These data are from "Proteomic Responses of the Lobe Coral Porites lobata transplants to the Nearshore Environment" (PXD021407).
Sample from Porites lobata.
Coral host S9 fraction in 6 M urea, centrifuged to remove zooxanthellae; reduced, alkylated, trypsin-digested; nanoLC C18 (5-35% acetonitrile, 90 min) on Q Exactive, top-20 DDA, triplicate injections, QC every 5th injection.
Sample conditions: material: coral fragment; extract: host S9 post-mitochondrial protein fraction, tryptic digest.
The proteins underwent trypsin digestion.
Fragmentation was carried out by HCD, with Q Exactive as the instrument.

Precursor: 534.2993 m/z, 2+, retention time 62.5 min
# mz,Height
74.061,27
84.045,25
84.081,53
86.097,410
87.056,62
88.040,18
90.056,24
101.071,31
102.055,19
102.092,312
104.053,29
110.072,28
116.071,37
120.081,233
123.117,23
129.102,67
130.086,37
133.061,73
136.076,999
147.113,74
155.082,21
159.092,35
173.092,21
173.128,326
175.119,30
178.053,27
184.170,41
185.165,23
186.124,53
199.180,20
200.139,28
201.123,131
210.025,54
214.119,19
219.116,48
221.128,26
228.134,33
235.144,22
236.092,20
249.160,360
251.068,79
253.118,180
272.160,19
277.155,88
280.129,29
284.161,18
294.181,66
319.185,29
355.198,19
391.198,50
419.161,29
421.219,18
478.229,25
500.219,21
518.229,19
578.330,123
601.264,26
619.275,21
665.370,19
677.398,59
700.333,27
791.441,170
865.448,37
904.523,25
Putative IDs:
1) YLNVGGGLFK - very strong, 99%
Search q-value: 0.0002
Protein: Uncharacterized protein (PLOB_00005554, A0ABN8QIB5)
Protein positions: 102-111
Taxon: Porites lobata
What each peak is:
mz,ion
84.081,immonium K-NH3
86.097,immonium L/I
87.056,immonium N
120.081,immonium F
129.102,y1-H2O
130.086,y1-NH3
136.076,immonium Y
147.113,y1
186.124,internal NV-CO
200.139,internal LN-CO
214.119,internal NV
228.134,internal LN
249.160,a2
277.155,b2
294.181,y2
391.198,b3
578.330,y6
677.398,y7
791.441,y8
904.523,y9